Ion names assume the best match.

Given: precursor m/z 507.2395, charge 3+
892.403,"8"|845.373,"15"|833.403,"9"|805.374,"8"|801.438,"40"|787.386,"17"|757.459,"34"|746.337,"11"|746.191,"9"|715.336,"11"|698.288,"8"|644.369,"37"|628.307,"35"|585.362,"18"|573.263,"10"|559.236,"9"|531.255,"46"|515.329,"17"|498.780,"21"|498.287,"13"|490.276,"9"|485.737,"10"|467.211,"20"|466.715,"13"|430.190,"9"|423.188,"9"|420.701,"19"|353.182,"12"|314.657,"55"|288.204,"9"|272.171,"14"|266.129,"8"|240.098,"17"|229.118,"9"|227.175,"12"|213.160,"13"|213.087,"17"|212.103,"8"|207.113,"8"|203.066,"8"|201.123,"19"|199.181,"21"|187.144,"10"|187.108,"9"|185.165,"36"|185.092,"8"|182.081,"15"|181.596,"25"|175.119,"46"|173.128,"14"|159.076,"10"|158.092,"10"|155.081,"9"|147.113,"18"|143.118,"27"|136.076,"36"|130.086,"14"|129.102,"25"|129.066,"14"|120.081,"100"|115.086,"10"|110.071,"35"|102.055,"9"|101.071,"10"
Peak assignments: 175.119 -> y1; 531.255 -> y5; 266.129 -> y5++; 628.307 -> y6; 314.657 -> y6++; 715.336 -> y7; 203.066 -> b2; 430.190 -> b4; 559.236 -> b5; 805.374 -> b7; 892.403 -> b8; 158.092 -> y1-NH3; 845.373 -> y8-NH3; 423.188 -> y8-NH3++; 101.071 -> immonium Q; 102.055 -> immonium E; 120.081 -> immonium F
Peptide call: SDQVEVFSPPGSDR
Match confidence: near certain, 99%
Competing matches: none
Modifications: none; Molecular formula: C64H98N18O25; Calculated monoisotopic mass: 1518.6951 Da; Precursor mass error: +1.1 ppm; Protein's organism: Homo sapiens; Stretches of unproven order: S1-D2, Q3-V4, V6-F7, P10-D13

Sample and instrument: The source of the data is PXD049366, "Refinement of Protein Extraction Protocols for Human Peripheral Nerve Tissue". The sample originates from Homo sapiens. Conditions of this sample: material: sural nerve tissue, fresh frozen; extract: RIPA buffer then 8 M urea, Bullet Blender; dose: 10000 µg tissue. Digestion protease: trypsin. Instrument = Orbitrap Eclipse; fragmentation = HCD.